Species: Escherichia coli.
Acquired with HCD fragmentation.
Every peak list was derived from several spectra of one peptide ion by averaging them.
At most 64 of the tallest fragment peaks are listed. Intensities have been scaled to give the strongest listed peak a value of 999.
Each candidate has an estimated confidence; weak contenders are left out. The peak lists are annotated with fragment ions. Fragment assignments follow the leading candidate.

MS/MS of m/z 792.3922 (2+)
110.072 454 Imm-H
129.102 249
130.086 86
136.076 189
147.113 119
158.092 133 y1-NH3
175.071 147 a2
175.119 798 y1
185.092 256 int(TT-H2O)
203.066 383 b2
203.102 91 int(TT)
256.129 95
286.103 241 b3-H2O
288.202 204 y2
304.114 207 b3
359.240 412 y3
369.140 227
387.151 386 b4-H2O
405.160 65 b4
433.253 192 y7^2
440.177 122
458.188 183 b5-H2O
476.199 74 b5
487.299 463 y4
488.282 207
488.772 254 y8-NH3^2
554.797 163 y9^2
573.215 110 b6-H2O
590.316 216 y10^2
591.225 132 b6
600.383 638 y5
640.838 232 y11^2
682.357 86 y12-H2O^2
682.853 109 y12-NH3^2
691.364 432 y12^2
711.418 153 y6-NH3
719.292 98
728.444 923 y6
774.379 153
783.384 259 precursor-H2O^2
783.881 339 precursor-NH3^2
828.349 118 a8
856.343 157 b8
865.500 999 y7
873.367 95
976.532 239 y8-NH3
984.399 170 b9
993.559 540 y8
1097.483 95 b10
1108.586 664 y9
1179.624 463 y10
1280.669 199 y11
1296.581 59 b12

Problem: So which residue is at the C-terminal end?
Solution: Arginine [R].

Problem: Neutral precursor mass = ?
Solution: 1582.770 Da, which is the difference m/z − 1.00728 multiplied by 2.

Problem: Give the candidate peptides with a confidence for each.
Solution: SDTTADQHQLQALR
Probability correct: 0.99

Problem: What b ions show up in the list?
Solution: b2, b3, b4, b5, b6, b8, b9, b10 and b12.